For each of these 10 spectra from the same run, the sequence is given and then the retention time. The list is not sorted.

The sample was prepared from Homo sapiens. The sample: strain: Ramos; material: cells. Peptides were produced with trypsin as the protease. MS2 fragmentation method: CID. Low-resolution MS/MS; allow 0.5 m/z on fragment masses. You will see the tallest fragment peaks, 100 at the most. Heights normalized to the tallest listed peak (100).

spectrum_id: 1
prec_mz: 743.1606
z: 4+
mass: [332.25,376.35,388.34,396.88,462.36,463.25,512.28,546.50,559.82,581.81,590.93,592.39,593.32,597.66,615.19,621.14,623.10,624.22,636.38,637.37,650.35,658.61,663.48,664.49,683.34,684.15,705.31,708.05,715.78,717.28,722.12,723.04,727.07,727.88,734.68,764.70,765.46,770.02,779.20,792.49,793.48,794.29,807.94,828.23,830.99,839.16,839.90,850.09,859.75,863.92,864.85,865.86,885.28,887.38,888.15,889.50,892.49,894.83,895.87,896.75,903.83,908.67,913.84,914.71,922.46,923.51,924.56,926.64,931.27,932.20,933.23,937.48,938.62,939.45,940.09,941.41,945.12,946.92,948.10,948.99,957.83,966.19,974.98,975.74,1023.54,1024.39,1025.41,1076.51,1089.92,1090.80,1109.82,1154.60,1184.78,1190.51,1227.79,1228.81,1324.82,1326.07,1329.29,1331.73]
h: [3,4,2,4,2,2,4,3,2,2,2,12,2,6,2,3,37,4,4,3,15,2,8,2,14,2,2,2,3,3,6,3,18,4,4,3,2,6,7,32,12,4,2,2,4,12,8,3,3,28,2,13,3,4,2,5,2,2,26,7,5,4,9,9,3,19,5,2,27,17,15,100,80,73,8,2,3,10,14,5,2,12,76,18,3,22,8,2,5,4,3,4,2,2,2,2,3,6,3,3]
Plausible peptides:
#1 [+304.2071]-ASEAEMVSAIK[+304.2071]PPREEFLNSR (0.99)
Fragment assignments: 463.25 b2 | 592.39 b3 | 593.32 b3 13C | 623.10 y10++ | 636.38 y5 | 650.35 y14+++ | 663.48 b4 | 664.49 b4 13C | 683.34 y15+++ | 727.07 y16+++ | 792.49 b5 | 793.48 b5 13C | 839.16 y11++ | 863.92 b11++ | 865.86 b18+++ or y20+++ | 895.87 y12++ | 923.51 b6 | 924.56 b6 13C | 931.27 y13++ | 974.98 y14++ | 1024.39 y15++
RT: 73.6 min

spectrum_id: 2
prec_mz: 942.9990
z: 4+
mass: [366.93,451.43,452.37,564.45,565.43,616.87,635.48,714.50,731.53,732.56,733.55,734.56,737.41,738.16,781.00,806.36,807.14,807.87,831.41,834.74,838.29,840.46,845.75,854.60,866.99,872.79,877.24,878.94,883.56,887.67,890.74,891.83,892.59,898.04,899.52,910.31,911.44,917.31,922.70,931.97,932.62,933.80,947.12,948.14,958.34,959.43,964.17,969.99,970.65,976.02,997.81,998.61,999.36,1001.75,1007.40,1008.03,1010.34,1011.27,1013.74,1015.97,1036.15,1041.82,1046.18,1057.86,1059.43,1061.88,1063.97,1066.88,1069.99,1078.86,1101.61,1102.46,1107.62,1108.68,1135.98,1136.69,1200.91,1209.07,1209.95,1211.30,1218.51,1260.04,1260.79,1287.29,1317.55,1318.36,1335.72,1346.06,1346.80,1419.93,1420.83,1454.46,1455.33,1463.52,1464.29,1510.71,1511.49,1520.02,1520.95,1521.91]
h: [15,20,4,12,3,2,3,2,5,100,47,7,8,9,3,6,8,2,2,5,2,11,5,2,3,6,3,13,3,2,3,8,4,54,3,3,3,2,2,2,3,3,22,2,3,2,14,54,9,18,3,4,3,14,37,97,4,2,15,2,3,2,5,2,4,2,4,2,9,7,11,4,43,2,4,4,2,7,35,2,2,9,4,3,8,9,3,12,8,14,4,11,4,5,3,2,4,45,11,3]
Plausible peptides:
#1 [+304.2071]-ELGLGLSEEQISEEEAHNFTDGFSLPALK[+304.2071] (0.99)
Fragment assignments: 366.93 y4++ | 451.43 y1 | 452.37 y1 13C | 564.45 y2 | 565.43 y2 13C | 635.48 y3 | 714.50 y4-H2O | 732.56 y4 | 733.55 y4 13C | 887.67 b6 | 932.62 y6 | 933.80 y6 13C | 976.02 y15++ | 1069.99 b17-H2O++ or b17-NH3++ | 1136.69 y8 | 1260.04 b20++ or y20-H2O++ | 1346.06 b22++
RT: 155.6 min

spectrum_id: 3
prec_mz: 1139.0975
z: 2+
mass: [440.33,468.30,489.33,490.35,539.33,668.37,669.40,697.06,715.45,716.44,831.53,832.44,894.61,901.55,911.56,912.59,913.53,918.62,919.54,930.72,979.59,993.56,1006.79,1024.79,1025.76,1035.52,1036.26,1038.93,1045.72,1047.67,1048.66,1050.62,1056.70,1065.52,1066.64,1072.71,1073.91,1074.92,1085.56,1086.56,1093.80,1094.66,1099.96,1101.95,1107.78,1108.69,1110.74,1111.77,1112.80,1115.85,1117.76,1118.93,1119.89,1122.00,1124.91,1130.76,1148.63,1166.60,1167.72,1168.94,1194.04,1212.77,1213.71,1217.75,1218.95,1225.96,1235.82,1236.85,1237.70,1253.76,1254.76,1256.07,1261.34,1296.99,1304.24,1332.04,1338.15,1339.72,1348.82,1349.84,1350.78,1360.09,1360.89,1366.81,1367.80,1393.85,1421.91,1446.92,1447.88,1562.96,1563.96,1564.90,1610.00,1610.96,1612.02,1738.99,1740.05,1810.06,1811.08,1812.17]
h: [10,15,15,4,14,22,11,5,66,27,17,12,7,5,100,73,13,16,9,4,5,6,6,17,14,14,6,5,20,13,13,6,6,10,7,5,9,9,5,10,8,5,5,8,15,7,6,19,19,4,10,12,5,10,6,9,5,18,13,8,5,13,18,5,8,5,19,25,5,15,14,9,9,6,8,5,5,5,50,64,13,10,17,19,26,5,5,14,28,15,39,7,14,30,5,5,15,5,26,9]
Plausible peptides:
#1 [+304.2071]-YAEYSFTSLPVPESNLR (0.99)
Fragment assignments: 440.33 a1 | 468.30 b1 | 489.33 y4 | 490.35 y4 13C | 539.33 b2 | 668.37 b3 | 669.40 b3 13C | 715.45 y6 | 716.44 y6 13C | 831.53 b4 | 894.61 y8-NH3 | 911.56 y8 | 912.59 y8 13C | 918.62 b5 | 919.54 b5 13C | 1006.79 y9-H2O | 1024.79 y9 | 1047.67 b6-H2O | 1065.52 b6 | 1066.64 b6 13C | 1093.80 y10-H2O | 1111.77 y10 | 1148.63 b7-H2O | 1166.60 b7 | 1167.72 b7 13C | 1212.77 y11 | 1235.82 b8-H2O | 1253.76 b8 | 1254.76 b8 13C | 1348.82 b9-H2O | 1366.81 b9 | 1446.92 y13 | 1562.96 b11 | 1610.00 y14 | 1738.99 y15 | 1810.06 y16
RT: 114.3 min

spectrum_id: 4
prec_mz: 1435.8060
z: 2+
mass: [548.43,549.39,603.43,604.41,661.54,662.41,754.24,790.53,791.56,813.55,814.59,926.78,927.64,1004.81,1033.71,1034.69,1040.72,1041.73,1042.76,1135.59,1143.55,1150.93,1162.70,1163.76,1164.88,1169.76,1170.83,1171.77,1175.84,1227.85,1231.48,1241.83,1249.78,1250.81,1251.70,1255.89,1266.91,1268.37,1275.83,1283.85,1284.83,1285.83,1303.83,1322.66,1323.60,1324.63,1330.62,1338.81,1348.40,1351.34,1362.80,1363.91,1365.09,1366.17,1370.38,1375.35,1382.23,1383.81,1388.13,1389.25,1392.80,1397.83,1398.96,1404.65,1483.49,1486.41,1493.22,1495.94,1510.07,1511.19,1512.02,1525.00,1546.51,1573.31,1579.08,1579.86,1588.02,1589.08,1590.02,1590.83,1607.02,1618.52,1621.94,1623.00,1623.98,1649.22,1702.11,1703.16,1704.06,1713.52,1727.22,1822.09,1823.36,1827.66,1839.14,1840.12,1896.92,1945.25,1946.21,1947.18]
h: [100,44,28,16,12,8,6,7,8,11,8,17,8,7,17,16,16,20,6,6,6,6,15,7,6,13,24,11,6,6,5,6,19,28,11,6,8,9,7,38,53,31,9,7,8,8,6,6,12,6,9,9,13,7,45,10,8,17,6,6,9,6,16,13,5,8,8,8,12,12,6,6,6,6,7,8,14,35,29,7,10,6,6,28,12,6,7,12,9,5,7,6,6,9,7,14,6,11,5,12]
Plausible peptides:
#1 [+304.2071]-LGQPLLNENPQLSEGWEIPK[+304.2071] (0.99)
Fragment assignments: 548.43 y2 | 549.39 y2 13C | 603.43 b3 | 661.54 y3 | 790.53 y4 | 813.55 b5 | 926.78 b6 | 927.64 b6 13C | 1033.71 y6 | 1040.72 b7 | 1162.70 y7 | 1163.76 y7 13C | 1169.76 b8 | 1249.78 y8 | 1255.89 a9 | 1266.91 b9-NH3 | 1283.85 b9 | 1362.80 y9 | 1363.91 b10-NH3 | 1588.02 y11 | 1621.94 b12 | 1702.11 y12 | 1945.25 y14 | 1946.21 y14 13C
RT: 140.1 min

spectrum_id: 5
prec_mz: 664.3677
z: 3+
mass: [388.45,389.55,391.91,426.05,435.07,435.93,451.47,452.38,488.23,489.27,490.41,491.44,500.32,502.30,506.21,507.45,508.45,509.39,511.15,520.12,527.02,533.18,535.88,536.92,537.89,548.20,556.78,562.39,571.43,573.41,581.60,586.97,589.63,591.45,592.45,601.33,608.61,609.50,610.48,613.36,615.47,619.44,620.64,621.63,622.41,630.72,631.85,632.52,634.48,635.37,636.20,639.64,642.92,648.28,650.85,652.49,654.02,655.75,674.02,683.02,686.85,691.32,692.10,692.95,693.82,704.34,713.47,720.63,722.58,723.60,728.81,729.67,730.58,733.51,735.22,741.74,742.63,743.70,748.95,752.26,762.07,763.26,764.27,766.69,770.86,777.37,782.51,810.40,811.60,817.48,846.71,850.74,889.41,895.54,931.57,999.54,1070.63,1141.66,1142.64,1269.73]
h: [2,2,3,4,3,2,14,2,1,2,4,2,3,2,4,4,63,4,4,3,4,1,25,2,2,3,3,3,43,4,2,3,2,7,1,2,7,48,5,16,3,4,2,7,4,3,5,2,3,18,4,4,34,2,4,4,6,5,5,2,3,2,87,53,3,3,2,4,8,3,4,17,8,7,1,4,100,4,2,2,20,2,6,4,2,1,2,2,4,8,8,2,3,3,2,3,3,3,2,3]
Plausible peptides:
#1 [+304.2071]-LC[+57.0215]YEEAAQITGK[+304.2071] (0.99)
Fragment assignments: 451.47 y1 | 452.38 y1 13C | 508.45 y2 | 509.39 y2 13C | 535.88 b6++ | 571.43 b7++ | 609.50 y3 | 610.48 y3 13C | 635.37 b8++ | 692.10 b9++ | 713.47 a3 | 722.58 y4 | 723.60 y4 13C | 742.63 b10++ | 762.07 b11-H2O++ | 999.54 b5 | 1070.63 b6 | 1141.66 b7 | 1142.64 b7 13C | 1269.73 b8
RT: 77.1 min

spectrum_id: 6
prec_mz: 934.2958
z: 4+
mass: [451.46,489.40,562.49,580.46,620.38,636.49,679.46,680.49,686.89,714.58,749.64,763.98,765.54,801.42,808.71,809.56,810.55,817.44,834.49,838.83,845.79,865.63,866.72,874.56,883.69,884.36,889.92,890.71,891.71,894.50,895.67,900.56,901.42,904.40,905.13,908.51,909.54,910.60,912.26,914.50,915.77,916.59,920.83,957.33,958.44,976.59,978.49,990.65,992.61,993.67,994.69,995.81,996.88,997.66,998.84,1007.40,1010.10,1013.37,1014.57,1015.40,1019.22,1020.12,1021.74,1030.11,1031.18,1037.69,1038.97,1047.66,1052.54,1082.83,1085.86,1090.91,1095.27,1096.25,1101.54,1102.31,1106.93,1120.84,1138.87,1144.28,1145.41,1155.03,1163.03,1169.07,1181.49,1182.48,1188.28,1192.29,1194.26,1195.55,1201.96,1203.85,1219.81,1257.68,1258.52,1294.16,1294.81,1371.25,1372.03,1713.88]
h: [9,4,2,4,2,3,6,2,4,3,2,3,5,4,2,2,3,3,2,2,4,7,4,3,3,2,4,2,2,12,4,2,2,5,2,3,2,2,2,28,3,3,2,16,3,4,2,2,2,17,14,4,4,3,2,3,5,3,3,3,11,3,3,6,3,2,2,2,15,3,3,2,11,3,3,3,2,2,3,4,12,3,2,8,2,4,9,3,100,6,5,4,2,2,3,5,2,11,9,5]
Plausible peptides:
#1 [+304.2071]-ALFEEVPELLTEAEK[+304.2071]K[+304.2071]EWVEK[+304.2071] (0.99)
Fragment assignments: 451.46 y1 | 489.40 b2 | 562.49 y2-H2O | 580.46 y2 | 636.49 b3 | 679.46 y3 | 680.49 y3 13C | 765.54 b4 | 865.63 y4 | 866.72 y4 13C | 894.50 b5 | 895.67 b5 13C | 914.50 b16+++ | 957.33 b17+++ | 993.67 b6 | 994.69 y5 | 995.81 y5 13C | 1052.54 b19+++ | 1145.41 y11++ | 1219.81 b8 | 1258.52 y13++ | 1371.25 y15++ or b16++
RT: 166.8 min

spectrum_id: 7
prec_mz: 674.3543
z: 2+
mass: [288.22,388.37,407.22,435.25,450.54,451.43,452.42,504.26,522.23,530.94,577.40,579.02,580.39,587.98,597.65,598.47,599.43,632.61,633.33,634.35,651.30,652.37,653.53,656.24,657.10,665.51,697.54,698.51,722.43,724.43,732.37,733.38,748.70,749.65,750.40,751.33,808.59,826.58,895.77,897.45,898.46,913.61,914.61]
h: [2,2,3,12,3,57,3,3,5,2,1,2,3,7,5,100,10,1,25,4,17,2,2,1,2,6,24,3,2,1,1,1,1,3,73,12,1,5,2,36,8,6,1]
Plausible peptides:
#1 [+42.0106]-MNFSEVFK[+304.2071] (0.99)
Fragment assignments: 407.22 a3 | 435.25 b3 | 451.43 y1 | 452.42 y1 13C | 504.26 b4-H2O | 522.23 b4 | 580.39 y2-H2O | 587.98 y7++ | 598.47 y2 | 599.43 y2 13C | 633.33 b5-H2O | 651.30 b5 | 652.37 b5 13C | 665.51 precursor-H2O++ | 697.54 y3 | 698.51 y3 13C | 750.40 b6 | 751.33 b6 13C | 826.58 y4 | 897.45 b7 | 898.46 b7 13C | 913.61 y5 | 914.61 y5 13C
RT: 138.0 min

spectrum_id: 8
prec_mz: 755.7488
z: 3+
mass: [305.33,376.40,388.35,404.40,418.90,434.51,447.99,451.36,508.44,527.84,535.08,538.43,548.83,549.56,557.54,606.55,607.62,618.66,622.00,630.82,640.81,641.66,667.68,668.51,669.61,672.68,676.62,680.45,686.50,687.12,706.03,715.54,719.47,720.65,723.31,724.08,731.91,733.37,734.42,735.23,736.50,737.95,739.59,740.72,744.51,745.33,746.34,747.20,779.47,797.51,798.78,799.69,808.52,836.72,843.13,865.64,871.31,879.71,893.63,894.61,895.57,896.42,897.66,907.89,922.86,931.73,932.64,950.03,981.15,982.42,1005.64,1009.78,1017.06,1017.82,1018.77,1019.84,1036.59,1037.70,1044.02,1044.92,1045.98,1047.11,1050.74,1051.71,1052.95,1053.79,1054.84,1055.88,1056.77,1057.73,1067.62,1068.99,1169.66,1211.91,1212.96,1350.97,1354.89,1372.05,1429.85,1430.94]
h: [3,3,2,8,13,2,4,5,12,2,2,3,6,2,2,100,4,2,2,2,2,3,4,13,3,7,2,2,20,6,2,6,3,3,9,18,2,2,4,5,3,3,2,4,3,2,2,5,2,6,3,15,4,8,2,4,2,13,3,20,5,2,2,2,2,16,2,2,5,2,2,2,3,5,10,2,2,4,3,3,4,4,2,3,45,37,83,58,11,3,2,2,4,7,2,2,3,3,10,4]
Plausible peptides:
#1 [+304.2071]-VK[+304.2071]PYDC[+57.0215]PEC[+57.0215]GK[+304.2071] (0.99)
Fragment assignments: 376.40 a1 | 404.40 b1 | 418.90 b2++ | 447.99 y5++ | 451.36 y1 | 508.44 y2 | 527.84 y6++ | 606.55 b5++ | 668.51 y3 | 669.61 y3 13C | 686.50 b6++ | 715.54 y9++ | 735.23 b7++ | 797.51 y4 | 799.69 b8++ | 836.72 b2 | 879.71 b9++ | 894.61 y5 | 895.57 y5 13C | 931.73 y10++ | 1169.66 y7 | 1211.91 b5 | 1212.96 b5 13C | 1354.89 b6-NH3 | 1429.85 y9 | 1430.94 y9 13C
RT: 33.9 min

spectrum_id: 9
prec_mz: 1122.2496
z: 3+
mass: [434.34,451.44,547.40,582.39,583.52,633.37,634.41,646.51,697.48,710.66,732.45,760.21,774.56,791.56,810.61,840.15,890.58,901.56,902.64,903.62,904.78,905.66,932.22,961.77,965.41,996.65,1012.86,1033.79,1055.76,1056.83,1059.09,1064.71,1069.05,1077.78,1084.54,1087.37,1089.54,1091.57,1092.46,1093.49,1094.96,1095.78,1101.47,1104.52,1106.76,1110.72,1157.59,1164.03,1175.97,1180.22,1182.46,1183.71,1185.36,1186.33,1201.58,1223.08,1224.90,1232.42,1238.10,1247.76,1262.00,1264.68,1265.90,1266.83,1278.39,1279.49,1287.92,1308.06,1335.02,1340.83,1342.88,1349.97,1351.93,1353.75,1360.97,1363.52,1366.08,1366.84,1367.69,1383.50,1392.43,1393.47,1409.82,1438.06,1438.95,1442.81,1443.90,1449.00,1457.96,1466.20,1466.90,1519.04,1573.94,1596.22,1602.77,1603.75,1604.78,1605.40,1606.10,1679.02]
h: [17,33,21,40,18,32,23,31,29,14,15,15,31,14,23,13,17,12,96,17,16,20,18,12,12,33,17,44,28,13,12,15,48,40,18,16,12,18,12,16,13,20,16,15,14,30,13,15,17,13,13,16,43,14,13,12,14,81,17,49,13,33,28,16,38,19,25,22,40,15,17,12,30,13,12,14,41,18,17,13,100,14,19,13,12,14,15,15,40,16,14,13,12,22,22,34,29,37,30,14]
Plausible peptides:
#1 [+304.2071]-ELVQQPGTSEEALC[+57.0215]GTLHNWIDMK[+304.2071] (0.99)
Fragment assignments: 434.34 b1 | 451.44 y1 | 547.40 b2 | 582.39 y2 | 583.52 y2 13C | 646.51 b3 | 697.48 y3 | 760.21 y10++ | 774.56 b4 | 810.61 y4 | 840.15 y11++ | 902.64 b5 | 903.62 b5 13C | 932.22 y13++ | 996.65 y5 | 1110.72 y6 | 1183.71 y18++ | 1185.36 b19++ | 1232.42 y19++ | 1247.76 y7 | 1278.39 b20++ | 1335.02 b21++ | 1392.43 b22++ | 1409.82 y22++ | 1443.90 y9-H2O | 1457.96 b23++ | 1519.04 y10 | 1573.94 b12 | 1679.02 y11
RT: 129.2 min

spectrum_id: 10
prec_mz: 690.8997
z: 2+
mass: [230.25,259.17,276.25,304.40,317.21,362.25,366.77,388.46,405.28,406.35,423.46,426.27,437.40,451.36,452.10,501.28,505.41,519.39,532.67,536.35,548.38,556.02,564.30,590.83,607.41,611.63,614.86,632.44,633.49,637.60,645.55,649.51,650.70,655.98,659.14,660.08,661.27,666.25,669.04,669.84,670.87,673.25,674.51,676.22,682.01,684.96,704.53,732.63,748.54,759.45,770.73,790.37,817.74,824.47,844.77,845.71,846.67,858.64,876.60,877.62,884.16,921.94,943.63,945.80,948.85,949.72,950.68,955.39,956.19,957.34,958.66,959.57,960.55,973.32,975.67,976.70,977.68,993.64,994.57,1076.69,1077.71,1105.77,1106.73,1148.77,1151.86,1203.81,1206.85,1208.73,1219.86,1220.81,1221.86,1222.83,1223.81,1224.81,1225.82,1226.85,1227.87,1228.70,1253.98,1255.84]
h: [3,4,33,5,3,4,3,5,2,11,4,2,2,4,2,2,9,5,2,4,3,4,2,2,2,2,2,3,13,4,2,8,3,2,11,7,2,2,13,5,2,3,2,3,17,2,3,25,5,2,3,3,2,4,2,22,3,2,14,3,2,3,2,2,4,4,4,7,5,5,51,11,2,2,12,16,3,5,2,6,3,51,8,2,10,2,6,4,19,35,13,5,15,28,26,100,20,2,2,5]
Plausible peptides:
#1 [+304.2071]-TVQVIMETR (0.99)
Fragment assignments: 276.25 y2 | 405.28 y3 | 406.35 b1 | 505.41 b2 | 519.39 y4-NH3 | 536.35 y4 | 632.44 y5-NH3 | 633.49 b3 | 649.51 y5 | 650.70 y5 13C | 682.01 precursor-H2O++ | 704.53 a4 | 732.63 b4 | 748.54 y6 | 845.71 b5 | 846.67 b5 13C | 858.64 y7-H2O | 876.60 y7 | 877.62 y7 13C | 958.66 b6-H2O or y8-NH3 | 975.67 y8 | 976.70 b6 | 977.68 b6 13C | 1105.77 b7 | 1106.73 b7 13C | 1206.85 b8
RT: 49.5 min